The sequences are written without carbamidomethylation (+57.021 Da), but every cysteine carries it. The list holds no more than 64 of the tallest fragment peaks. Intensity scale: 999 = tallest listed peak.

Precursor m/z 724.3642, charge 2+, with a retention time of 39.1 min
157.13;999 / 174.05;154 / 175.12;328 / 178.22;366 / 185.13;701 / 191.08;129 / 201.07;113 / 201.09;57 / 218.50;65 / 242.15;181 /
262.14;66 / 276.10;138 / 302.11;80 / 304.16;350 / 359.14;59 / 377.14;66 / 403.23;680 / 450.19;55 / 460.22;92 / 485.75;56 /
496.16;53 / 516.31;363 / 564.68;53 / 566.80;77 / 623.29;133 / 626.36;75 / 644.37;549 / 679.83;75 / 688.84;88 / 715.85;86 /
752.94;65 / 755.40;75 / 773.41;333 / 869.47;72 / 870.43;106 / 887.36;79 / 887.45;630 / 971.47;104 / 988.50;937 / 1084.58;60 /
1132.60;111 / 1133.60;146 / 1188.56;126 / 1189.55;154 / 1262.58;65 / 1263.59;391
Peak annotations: 157.13: a2 | 175.12: y1 | 185.13: b2 | 242.15: b3 | 276.10: GW[+31.9898] internal | 304.16: y2 | 377.14: GW[+31.9898]T internal | 403.23: y3 | 460.22: b4 | 485.75: y8-H2O 2+ | 516.31: y4 | 623.29: y10-H2O 2+ | 626.36: y5-H2O | 644.37: y5 | 679.83: y11-H2O 2+ | 688.84: y11 2+ | 715.85: prec-NH3 2+ | 755.40: y6-H2O | 773.41: y6 | 870.43: y7-NH3 | 887.45: y7 | 971.47: y8-NH3 | 988.50: y8 | 1188.56: y9-H2O | 1263.59: y10
Candidates:
1) ALGW[+31.9898]TNEQIVER, probability 0.90
Theoretical neutral mass: 1446.7103 Da; Matched intensity: 79%; Cleavages seen: 11 of 11; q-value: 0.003; Taxon: Mycolicibacterium smegmatis; Neutral mass: 1446.714 Da; Order not fixed by the main ion series: none

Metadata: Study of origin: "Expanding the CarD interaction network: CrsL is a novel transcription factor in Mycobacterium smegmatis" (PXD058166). Material from Mycolicibacterium smegmatis was analysed. Conditions of this sample: material: cells; genotype: CarD-FLAG; treatment: anhydrotetracycline induction; dose: 1 ng/mL anhydrotetracycline; time: stationary phase (24 h); medium: Middlebrook 7H9 with 0.2% glycerol and 0.05% Tween 80; extract: anti-FLAG immunoprecipitation eluate. Proteolysis: trypsin. Run on Orbitrap Fusion Lumos, fragmented with HCD.